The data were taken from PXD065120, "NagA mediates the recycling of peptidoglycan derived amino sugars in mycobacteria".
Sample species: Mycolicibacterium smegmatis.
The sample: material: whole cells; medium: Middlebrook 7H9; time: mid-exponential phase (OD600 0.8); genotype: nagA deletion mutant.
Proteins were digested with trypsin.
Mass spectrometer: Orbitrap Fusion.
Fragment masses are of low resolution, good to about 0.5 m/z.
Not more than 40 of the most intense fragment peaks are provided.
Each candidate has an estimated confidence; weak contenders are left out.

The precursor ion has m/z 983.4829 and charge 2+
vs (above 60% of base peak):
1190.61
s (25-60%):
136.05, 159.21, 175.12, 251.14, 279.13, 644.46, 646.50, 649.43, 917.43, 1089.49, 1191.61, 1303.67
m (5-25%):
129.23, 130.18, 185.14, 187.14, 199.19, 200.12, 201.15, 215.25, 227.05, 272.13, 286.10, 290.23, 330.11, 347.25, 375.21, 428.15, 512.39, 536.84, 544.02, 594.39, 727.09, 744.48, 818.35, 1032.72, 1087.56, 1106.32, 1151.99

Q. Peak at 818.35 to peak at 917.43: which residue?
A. The residue mass of valine (V) is 99.07, which matches the gap of 99.08.

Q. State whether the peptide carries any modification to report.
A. No reportable modification.

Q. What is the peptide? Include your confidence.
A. MFVDGLITGDVGDATLGER
Probability correct: 0.99

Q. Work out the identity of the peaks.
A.
  175.12 y1
  646.50 y6
  818.35 y8
  917.43 y9
  1089.49 y11
  1190.61 y12
  1303.67 y13
  279.13 b2
  286.10 y2-H2O
  251.14 a2
  1191.61 y12 13C

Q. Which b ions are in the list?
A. b2.

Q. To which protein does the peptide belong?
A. Ribonuclease J (rnj, A0QVT2), residues 447 to 465.

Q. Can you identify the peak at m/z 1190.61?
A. The peak at m/z 1190.61 is y12: the last 12 residues (TGDVGDATLGER), charge 1+.